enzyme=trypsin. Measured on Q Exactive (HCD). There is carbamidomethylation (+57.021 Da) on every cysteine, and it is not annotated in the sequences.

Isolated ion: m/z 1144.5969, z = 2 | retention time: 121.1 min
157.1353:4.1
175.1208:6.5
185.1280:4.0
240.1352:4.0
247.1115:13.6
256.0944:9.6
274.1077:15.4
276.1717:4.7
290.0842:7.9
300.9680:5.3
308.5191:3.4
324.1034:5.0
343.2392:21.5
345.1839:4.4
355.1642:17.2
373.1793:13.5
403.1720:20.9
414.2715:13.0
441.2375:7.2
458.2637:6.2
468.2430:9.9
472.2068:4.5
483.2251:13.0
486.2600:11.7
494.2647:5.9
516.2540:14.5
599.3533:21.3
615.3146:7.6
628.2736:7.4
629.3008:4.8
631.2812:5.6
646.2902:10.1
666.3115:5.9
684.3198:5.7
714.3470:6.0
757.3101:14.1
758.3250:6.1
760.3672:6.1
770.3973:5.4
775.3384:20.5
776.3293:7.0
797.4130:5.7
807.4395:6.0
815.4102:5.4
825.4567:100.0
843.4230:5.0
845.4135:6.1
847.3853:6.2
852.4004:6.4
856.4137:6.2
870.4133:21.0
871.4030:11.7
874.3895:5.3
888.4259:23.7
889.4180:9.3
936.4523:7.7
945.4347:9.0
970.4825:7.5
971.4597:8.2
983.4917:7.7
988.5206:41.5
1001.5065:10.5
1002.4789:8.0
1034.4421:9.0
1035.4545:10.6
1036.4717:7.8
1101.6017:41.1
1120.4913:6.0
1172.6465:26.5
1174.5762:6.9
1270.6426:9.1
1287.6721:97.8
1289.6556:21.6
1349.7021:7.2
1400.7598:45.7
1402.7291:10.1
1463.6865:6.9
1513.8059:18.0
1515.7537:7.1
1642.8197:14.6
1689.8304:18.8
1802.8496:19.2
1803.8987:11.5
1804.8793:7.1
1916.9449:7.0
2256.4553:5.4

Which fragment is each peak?
y3+ +PVK 343.24; y4+ +A 414.27; y6+ +GQ 599.35; y8+ +PE 825.46; y9+ +Y 988.52; y10+ +L 1101.60; y11+ +A 1172.65; y12+ +N(deam) 1287.67; y13+ +I 1400.76; b3+ +DGT 274.11; b4+ +V 373.18; b5+ +L 486.26; b6+ +C 646.29; b7+ +E 775.34; b8+ +L 888.43; b9+ +I 1001.51; b15+ 1689.83; y8-H2O+ 807.44; y12-NH3+ 1270.64; b3-H2O+ 256.09; b4-H2O+ 355.16; b5-H2O+ 468.24; b6-H2O+ 628.27; b7-H2O+ 757.31; b8-H2O+ 870.41; b9-H2O+ 983.49; a5+ 458.26; internal CE 290.08; internal LCE 403.17; internal PEGQA 483.23; internal LCEL 516.25

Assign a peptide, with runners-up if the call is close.
* DGTVLCELIN(deam)ALYPEGQAPVK (confidence 99%)

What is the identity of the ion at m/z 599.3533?
The ion y6+ accounts for m/z 599.3533: the last 6 residues (GQAPVK), charge 1+.

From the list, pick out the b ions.
b3, b4, b5, b6, b7, b8, b9 and b15.

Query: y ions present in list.
y3, y4, y6, y8, y9, y10, y11, y12 and y13.

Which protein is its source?
Transgelin-2 (TAGLN2, P37802), residues 58 to 78.